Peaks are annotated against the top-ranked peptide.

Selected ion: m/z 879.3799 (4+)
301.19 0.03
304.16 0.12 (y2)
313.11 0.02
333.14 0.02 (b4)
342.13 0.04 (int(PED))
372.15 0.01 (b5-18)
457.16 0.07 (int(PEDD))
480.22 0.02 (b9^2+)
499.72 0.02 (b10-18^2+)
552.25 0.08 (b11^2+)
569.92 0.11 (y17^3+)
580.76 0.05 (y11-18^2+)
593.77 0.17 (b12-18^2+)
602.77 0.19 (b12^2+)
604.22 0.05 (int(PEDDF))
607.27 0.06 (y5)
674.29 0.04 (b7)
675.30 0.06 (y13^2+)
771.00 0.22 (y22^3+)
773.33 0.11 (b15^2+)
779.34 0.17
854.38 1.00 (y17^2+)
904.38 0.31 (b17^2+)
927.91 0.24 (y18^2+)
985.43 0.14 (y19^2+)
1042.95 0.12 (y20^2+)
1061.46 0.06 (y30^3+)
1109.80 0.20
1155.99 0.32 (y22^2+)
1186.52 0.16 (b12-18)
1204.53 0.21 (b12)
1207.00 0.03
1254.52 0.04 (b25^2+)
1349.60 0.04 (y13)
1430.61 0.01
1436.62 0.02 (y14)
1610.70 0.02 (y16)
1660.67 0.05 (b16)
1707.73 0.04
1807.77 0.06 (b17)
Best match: TSGSGFHREGSTPEDDFPSSSGNGNKASNSSEER
P(correct): 0.90
PTMs: none | Formula: C140H212N46O61 | Precursor mass error: +0.1 ppm | Share of listed intensity explained: 89% | Protein's organism: Mus musculus | Observed mass: 3513.490 Da | Order not shown by the fragments: T1-S4, G5-H7, R8-E9, G10-S11, P13-E14, G22-N25, K26-N29, S30-E32, E33-R34

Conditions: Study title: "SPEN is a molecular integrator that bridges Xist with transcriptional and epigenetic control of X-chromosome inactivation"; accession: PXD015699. Sample from Mus musculus. Sample conditions: material: nuclear extract; extract: GFP-trap immunoprecipitate. Proteolytic enzyme: trypsin. Fragmentation by HCD; spectra measured on Q Exactive HF-X.